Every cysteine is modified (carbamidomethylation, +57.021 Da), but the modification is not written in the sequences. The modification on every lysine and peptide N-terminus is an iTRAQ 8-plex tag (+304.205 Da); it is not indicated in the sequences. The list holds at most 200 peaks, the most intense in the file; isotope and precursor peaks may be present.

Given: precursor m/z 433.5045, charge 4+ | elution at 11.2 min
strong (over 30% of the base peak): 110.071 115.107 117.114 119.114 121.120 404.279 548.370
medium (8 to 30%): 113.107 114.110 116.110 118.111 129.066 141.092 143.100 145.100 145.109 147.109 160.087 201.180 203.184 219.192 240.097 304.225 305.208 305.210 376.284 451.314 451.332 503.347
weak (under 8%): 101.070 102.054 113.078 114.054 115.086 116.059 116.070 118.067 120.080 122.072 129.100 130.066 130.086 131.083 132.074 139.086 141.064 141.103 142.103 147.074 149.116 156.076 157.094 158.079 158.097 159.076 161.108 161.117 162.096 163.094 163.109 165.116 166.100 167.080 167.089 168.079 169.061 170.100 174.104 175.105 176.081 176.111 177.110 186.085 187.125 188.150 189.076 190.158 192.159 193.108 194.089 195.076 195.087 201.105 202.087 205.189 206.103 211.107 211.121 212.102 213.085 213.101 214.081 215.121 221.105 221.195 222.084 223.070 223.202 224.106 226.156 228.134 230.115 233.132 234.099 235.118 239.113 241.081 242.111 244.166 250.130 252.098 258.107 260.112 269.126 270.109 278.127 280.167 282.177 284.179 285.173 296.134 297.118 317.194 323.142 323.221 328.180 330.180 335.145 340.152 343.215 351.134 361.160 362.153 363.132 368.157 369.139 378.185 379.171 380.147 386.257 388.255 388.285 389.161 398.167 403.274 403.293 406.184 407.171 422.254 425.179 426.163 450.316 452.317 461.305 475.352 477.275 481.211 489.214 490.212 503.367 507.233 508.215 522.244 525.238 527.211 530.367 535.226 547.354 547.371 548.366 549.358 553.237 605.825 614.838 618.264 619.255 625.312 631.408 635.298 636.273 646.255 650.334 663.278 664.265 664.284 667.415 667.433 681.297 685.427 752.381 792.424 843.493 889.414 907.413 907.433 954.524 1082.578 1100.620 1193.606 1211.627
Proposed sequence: VVQEQGTHPK
Assignment confidence: 99%
Calculated mass: 1729.9936 Da; Error: -2.7 ppm; Neutral mass: 1729.989 Da; Order not fixed by the main ion series: E4-Q5, G6-T7
Ion assignments:
| m/z | ion |
|---|---|
| 101.070 | imm. Q |
| 102.054 | imm. E |
| 110.071 | imm. H |
| 113.107 | tag reporter |
| 114.110 | tag reporter |
| 115.107 | tag reporter |
| 116.110 | tag reporter |
| 117.114 | tag reporter |
| 118.111 | tag reporter |
| 119.114 | tag reporter |
| 121.120 | tag reporter |
| 296.134 | internal GTH |
| 305.210 | intact tag |
| 343.215 | y3(2+) |
| 376.284 | a1 |
| 404.279 | b1 |
| 422.254 | y5(2+) |
| 451.314 | y1 |
| 452.317 | y1+i |
| 475.352 | a2 |
| 477.275 | y6-18(2+) |
| 503.347 | b2 |
| 548.370 | y2 |
| 605.825 | y8-18(2+) |
| 614.838 | y8(2+) |
| 631.408 | b3 |
| 667.415 | y3-18 |
| 685.427 | y3 |
| 843.493 | y5 |
| 954.524 | y6-17 |
| 1082.578 | y7-18 |
| 1211.627 | y8-17 |

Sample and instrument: The sample is from Mus musculus. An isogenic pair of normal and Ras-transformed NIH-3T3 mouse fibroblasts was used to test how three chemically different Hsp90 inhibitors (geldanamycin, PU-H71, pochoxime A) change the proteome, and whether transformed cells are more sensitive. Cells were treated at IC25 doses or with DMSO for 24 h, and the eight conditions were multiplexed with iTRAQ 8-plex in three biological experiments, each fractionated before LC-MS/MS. Sample conditions: material: cultured fibroblast cells; time: 24 h treatment; medium: DMEM with 10% fetal bovine serum; mixed in run: normal NIH-3T3 and Ras-transformed NIH-3T3 cells treated with vehicle (DMSO), geldanamycin, PU-H71 or pochoxime A. Digestion of the proteins employed trypsin. Instrument: TripleTOF 5600.